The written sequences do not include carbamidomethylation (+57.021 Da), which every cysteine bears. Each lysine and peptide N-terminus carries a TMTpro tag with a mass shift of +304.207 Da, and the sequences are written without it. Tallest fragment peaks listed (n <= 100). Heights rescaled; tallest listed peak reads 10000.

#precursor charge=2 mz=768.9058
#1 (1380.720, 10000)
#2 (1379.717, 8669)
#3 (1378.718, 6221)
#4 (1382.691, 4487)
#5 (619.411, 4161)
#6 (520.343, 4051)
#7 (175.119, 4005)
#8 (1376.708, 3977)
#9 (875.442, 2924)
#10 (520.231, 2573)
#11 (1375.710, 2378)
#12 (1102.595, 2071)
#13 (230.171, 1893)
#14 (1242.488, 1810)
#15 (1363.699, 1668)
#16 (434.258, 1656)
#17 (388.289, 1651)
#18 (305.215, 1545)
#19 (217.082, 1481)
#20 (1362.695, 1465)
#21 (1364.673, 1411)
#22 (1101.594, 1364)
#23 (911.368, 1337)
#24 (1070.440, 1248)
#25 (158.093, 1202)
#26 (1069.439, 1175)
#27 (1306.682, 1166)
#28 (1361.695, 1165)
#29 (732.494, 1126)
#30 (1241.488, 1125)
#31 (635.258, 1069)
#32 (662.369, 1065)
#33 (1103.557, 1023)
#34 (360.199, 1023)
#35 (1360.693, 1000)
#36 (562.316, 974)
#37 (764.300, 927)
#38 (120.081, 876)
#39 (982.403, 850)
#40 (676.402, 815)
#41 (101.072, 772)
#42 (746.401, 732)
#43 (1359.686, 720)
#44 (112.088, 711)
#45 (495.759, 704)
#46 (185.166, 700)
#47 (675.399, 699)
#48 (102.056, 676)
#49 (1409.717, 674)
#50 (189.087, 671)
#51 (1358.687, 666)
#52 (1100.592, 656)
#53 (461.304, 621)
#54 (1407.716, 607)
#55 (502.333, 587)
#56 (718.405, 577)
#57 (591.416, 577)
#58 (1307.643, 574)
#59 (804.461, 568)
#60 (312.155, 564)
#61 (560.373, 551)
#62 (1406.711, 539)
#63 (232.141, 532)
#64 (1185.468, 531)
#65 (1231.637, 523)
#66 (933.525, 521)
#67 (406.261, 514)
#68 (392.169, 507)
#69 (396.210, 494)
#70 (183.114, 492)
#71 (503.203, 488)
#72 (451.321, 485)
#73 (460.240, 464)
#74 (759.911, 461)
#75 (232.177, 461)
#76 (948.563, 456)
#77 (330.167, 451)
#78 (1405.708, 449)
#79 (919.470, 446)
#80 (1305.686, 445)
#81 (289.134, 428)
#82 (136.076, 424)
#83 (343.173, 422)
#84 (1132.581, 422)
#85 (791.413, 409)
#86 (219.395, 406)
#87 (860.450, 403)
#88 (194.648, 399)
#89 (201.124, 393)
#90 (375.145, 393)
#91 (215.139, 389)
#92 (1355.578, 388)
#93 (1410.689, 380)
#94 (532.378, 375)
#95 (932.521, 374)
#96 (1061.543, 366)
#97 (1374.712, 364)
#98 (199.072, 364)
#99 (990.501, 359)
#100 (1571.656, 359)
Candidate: ELDEQAAAVMR
Confidence in the match: 90%
Runners-up: -
Precursor mass error: +2.1 ppm
Intensity explained: 18%
Order not shown by the fragments: L2-D3, V9-M10
Matched peaks: {"175.119": "y1", "875.442": "y8", "1363.699": "b10 13C", "434.258": "b1", "305.215": "intact tag", "1362.695": "b10", "158.093": "y1-NH3", "662.369": "b3", "1103.557": "y10", "101.072": "Imm-Q", "746.401": "y7", "112.088": "Imm-R-NH3", "102.056": "Imm-E", "406.261": "a1", "919.470": "b5", "289.134": "y2-NH3", "1132.581": "b8", "791.413": "b4", "1061.543": "b7", "990.501": "b6"}

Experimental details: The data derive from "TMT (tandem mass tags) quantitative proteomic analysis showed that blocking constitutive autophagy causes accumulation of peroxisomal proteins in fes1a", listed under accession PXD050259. Biological source: Arabidopsis thaliana. Recorded for this sample: material: seedlings; medium: MS solid medium. Digestion enzyme: trypsin. Instrument: Q Exactive HF; fragmentation: HCD.